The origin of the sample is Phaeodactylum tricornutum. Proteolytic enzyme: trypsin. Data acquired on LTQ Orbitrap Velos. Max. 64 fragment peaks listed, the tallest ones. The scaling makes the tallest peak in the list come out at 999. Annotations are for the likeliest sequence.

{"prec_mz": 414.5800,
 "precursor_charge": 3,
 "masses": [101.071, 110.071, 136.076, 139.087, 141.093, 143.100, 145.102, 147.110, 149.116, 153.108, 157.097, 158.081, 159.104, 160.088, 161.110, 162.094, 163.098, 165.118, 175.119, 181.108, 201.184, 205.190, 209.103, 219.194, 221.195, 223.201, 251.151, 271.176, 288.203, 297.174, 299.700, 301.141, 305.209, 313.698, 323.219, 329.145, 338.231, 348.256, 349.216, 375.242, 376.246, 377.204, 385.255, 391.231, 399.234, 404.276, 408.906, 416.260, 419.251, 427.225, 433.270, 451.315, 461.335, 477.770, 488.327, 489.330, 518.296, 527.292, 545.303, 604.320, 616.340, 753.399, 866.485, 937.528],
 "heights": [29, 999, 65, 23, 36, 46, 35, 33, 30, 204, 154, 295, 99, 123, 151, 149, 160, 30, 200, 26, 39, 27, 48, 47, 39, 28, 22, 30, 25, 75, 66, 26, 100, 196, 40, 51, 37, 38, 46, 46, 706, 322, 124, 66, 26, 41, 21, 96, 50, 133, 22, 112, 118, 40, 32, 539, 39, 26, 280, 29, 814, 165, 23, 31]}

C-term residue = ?
That is arginine (R).

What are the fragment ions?
175.12 y1 +R; 288.20 y2 +L; 416.26 y3 +Q; 545.30 y4 +E; 616.34 y5 +A; 753.40 y6 +H; 377.20 y6++; 866.49 y7 +L; 376.25 b1 +(+304.21)-A; 489.33 b2 +L; 313.70 b3++ +H; 349.22 b4++ +A; 477.77 b6++ +EQ; 271.18 y2-NH3; 399.23 y3-NH3; 527.29 y4-H2O; 348.26 a1; 461.34 a2; 408.91 precursor-NH3+++; 181.11 int(HA-CO); 209.10 int(HA); 251.15 int(LH); 329.15 int(AEQ); 101.07 Imm-Q; 110.07 Imm-H

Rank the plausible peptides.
{"(+304.21)-ALHAEQLR": "almost certain, 99%"}

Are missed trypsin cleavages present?
Missed sites: 0.

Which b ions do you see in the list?
b1, b2, b3, b4 and b6.

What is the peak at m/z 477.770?
It is b6++ at m/z 477.770: the first 6 residues (ALHAEQ), charge 2+.

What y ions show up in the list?
y1, y2, y3, y4, y5, y6 and y7.